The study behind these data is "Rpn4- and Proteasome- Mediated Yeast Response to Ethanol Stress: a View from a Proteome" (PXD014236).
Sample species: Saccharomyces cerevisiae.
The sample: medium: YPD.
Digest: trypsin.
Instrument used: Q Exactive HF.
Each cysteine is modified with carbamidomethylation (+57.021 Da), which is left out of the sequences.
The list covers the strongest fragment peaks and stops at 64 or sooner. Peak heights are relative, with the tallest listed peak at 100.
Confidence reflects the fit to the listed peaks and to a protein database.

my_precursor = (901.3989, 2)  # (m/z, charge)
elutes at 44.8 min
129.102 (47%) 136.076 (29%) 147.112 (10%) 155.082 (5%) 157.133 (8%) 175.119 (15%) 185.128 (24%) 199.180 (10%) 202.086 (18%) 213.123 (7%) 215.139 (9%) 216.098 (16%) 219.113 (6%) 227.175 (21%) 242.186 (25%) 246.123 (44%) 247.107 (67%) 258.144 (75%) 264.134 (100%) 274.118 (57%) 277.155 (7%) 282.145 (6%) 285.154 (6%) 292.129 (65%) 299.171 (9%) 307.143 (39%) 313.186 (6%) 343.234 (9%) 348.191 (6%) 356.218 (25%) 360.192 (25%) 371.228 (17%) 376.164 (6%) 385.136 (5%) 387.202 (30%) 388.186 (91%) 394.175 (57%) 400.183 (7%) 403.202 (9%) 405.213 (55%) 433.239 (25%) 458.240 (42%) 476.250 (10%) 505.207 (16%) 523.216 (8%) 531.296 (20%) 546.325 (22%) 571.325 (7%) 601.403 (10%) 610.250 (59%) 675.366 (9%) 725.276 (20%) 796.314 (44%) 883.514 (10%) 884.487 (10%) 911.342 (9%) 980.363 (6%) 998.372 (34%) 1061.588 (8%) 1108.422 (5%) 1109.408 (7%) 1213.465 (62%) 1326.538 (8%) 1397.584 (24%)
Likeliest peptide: QYIAISQSDADSESCK (high, 99%)
Mods: only the fixed ones
Calculated mass: 1800.7836 Da
Matched intensity: 65%
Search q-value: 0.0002
Neutral mass: 1800.783 Da
Identified fragments: 129.102 (y_1-H2O) | 136.076 (immonium Y) | 147.112 (y_1) | 157.133 (int. IA-CO) | 185.128 (int. IA) | 216.098 (int. SQ) | 264.134 (a_2) | 274.118 (b_2-H2O) | 277.155 (int. YI) | 292.129 (b_2) | 307.143 (y_2) | 348.191 (int. YIA) | 376.164 (y_3-H2O) | 387.202 (b_3-H2O) | 388.186 (b_3-NH3) | 394.175 (y_3) | 405.213 (b_3) | 458.240 (b_4-H2O) | 476.250 (b_4) | 505.207 (y_4-H2O) | 523.216 (y_4) | 571.325 (b_5-H2O) | 610.250 (y_5) | 725.276 (y_6) | 796.314 (y_7) | 911.342 (y_8) | 980.363 (y_9-H2O) | 998.372 (y_9) | 1108.422 (y_10-H2O) | 1109.408 (y_10-NH3) | 1213.465 (y_11) | 1326.538 (y_12) | 1397.584 (y_13)